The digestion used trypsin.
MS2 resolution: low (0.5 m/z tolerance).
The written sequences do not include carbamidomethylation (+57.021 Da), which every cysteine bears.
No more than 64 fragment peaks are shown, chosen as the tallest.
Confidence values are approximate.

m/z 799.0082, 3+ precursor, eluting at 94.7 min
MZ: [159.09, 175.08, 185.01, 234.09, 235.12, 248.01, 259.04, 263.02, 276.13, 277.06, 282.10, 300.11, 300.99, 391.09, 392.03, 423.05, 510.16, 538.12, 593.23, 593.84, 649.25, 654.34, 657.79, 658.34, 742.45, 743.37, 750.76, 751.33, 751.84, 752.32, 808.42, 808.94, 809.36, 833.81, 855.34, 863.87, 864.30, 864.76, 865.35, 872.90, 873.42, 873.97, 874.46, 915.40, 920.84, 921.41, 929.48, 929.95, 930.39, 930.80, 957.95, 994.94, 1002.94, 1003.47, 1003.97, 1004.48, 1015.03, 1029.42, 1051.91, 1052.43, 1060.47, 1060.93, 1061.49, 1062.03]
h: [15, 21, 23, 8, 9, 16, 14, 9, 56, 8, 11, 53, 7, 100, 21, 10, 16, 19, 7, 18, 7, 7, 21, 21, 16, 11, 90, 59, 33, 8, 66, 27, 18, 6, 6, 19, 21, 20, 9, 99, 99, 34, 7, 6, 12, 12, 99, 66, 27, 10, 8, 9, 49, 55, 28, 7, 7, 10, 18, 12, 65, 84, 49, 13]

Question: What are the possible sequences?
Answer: DCDFLEDGEERNCTGKFFR
Estimated confidence: 99%

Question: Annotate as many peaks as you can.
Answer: 175.08 -> y1, 235.12 -> y3++, 248.01 -> a2, 276.13 -> b2, 391.09 -> b3, 392.03 -> b3 isotope, 510.16 -> a4, 538.12 -> b4, 593.23 -> y9++, 654.34 -> y5, 657.79 -> y10++, 750.76 -> y12++, 808.42 -> y13++, 872.90 -> y14++, 915.40 -> y7, 929.48 -> y15++, 1002.94 -> y16++, 1029.42 -> y8, 1060.93 -> y17++

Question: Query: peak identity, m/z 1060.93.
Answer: Peak m/z 1060.93 -> y17++: the last 17 residues (DFLEDGEERNCTGKFFR), charge 2+.

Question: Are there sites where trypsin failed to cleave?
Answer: 2; cleavage was missed after R11 and K16.